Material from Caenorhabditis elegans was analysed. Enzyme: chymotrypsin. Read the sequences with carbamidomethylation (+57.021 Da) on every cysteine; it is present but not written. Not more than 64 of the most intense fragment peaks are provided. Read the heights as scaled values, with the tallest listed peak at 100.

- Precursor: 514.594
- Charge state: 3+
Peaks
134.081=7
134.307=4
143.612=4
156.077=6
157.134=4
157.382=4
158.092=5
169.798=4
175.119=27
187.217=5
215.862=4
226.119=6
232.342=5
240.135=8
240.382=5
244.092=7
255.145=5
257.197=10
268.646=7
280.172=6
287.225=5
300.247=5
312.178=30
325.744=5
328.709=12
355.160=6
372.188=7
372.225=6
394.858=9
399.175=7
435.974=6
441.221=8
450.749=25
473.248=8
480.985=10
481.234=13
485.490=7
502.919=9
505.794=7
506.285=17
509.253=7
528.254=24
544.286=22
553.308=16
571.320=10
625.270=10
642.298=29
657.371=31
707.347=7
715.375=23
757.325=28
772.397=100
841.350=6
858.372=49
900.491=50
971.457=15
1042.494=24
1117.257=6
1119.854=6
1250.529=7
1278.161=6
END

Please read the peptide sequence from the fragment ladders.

With m/z 514.594 and charge 3+, the precursor has a neutral mass of 1540.760 Da.

y ladder (C-terminus first), start = water + proton (19.018):
y1 175.119: +156.101 = R
y2 312.178: +137.059 = H
y3 441.221: +129.043 = E
y4 528.254: +87.033 = S
y5 642.298: +114.044 = N
y6 757.325: +115.027 = D
y7 858.372: +101.047 = T
y8 971.457: +113.085 = L/I
y9 1042.494: +71.037 = A
The whole peptide (MH+) lies 499.27 above the last y ion, matching an unresolved gap

b ions, from the N-terminus, starting at a proton (1.007):
b 372.188: +371.181 = an unresolved gap
b 571.320: +199.132 = a mass that would fit A + K

Given the precursor mass, the b ion at 372.188 and the y ion at 1042.494 break bonds that are 128.09 apart: K

Partial sequence: [371.181]KALTDNSEHR. L stands for leucine or isoleucine, which have the same mass.

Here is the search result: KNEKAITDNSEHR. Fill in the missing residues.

- KNE: calculated 371.180, observed 371.181
The whole peptide comes to 1540.759 Da, against 1540.760 measured.

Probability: 99%
Annotation: {"y1-NH3+": 158.092, "y1+": 175.119, "b2-NH3+": 226.119, "internal-NE": 244.092, "y2+": 312.178, "b3-NH3+": 355.160, "b3+": 372.188, "y3+": 441.221, "y4+": 528.254, "b5-H2O+": 553.308, "b5+": 571.320, "y5-NH3+": 625.270, "y5+": 642.298, "y12++": 707.347, "y6+": 757.325, "y7-NH3+": 841.350, "y7+": 858.372, "y8+": 971.457, "y9+": 1042.494}